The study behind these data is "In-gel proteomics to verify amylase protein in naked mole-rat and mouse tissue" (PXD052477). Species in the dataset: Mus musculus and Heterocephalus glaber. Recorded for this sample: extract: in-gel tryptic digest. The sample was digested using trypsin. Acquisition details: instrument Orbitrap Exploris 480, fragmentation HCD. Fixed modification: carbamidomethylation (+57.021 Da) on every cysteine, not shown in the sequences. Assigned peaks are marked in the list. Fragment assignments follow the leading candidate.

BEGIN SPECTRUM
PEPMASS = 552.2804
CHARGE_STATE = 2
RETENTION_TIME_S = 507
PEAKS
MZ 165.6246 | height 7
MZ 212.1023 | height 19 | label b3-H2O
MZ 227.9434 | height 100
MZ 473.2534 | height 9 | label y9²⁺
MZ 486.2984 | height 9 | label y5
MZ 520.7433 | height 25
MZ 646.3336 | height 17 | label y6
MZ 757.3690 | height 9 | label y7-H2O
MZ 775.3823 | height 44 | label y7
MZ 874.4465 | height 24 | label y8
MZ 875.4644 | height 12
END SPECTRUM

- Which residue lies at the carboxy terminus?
  K = lysine.

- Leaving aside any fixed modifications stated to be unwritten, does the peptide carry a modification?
  None.

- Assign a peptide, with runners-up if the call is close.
  ASAVECGGPKK
Match confidence: secure, 99%

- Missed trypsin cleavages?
  Count: 1. Location: after K10.